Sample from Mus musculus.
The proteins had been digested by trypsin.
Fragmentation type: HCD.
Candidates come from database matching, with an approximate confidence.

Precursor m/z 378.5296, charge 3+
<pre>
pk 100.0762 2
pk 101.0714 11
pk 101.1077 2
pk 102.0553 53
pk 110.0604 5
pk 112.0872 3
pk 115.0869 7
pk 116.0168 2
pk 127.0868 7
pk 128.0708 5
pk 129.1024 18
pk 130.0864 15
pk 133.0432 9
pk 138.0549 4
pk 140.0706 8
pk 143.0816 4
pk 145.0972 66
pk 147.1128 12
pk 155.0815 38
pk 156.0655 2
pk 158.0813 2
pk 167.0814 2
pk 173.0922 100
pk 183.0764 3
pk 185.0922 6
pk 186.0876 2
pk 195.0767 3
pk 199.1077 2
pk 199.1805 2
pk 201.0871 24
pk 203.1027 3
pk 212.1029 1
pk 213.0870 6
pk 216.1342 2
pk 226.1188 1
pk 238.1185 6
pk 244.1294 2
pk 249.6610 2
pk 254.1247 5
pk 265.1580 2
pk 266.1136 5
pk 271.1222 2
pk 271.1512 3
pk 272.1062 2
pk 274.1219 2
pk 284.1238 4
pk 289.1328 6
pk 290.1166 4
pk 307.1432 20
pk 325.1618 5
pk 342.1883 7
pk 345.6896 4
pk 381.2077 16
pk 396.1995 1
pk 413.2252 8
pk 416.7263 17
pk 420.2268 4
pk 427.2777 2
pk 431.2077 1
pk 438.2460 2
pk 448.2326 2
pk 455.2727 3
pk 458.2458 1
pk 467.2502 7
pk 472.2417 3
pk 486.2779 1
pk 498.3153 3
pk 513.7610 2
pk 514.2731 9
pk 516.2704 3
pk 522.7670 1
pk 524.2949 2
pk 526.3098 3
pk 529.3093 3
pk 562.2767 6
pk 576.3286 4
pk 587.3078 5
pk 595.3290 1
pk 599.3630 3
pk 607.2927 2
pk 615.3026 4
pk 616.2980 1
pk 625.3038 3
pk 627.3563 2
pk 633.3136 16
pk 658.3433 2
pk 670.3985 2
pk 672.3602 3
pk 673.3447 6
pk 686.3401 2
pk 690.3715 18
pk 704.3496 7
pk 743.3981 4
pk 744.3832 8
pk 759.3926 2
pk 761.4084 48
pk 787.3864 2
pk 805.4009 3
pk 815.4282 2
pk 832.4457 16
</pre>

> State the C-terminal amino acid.
K (lysine).

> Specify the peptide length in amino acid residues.
It contains 10 residues.

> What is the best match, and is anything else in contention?
1. AETAANRIC[Carbamidomethyl]K - 0.99

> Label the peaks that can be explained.
147.1128 = y(1); 307.1432 = y(2); 420.2268 = y(3); 576.3286 = y(4); 690.3715 = y(5); 345.6896 = y(5)²⁺; 761.4084 = y(6); 381.2077 = y(6)²⁺; 832.4457 = y(7); 416.7263 = y(7)²⁺; 467.2502 = y(8)²⁺; 201.0871 = b(2); 129.1024 = y(1)-H2O; 130.0864 = y(1)-NH3; 289.1328 = y(2)-H2O; 290.1166 = y(2)-NH3; 673.3447 = y(5)-NH3; 744.3832 = y(6)-NH3; 458.2458 = y(8)-H2O²⁺; 522.7670 = y(9)-H2O²⁺; 183.0764 = b(2)-H2O; 284.1238 = b(3)-H2O; 173.0922 = a(2); 115.0869 = int. AA-CO; 143.0816 = int. AA; 186.0876 = int. AN; 226.1188 = int. TAA-H2O; 244.1294 = int. TAA; 271.1512 = int. NR; 274.1219 = int. IC[Carbamidomethyl]; 342.1883 = int. ANR; 413.2252 = int. AANR; 455.2727 = int. ANRI; 101.1077 = imm. K; 102.0553 = imm. E; 112.0872 = imm. R-NH3; 133.0432 = imm. C(cam)

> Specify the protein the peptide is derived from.
Alpha-actinin-1 (Actn1, Q7TPR4), residues 255 to 264; number of other genes with the same peptide: 3.

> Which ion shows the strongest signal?
m/z 173.0922: a(2), the first 2 residues (AE), charge 1+, minus CO.

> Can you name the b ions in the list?
b2.